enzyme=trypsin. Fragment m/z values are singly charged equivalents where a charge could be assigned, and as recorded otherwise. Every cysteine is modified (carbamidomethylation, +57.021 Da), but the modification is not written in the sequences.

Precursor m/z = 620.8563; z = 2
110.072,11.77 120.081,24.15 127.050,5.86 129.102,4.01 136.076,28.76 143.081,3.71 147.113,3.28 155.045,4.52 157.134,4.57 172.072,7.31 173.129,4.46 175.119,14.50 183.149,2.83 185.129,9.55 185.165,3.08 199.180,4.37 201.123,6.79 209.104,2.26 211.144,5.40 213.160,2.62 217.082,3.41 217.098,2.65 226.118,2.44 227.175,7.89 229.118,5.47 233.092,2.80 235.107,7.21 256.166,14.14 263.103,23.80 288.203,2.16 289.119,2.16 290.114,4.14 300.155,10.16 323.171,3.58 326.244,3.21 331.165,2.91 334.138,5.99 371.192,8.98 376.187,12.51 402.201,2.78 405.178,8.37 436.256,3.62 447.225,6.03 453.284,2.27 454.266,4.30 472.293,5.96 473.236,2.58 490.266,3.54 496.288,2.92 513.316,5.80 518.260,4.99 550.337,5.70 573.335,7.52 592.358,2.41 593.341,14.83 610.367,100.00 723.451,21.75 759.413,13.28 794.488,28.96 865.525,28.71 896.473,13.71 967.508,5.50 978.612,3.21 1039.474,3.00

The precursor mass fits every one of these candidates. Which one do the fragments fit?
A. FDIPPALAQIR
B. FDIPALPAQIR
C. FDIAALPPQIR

C

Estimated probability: 99%
Fragment assignments:
175.119 y1+
288.203 y2+
513.316 y4+
610.367 y5+
723.451 y6+
794.488 y7+
865.525 y8+
978.612 y9+
263.103 b2+
376.187 b3+
447.225 b4+
518.260 b5+
496.288 y4-NH3+
593.341 y5-NH3+
235.107 a2+
490.266 a5+
143.081 internal-AA
157.134 internal-IA-CO
183.149 internal-LP-CO
185.129 internal-IA
201.123 internal-DI-CO
211.144 internal-LP
226.118 internal-PQ
229.118 internal-DI
256.166 internal-IAA
300.155 internal-DIA
323.171 internal-PPQ
371.192 internal-DIAA
436.256 internal-LPPQ
120.081 immonium F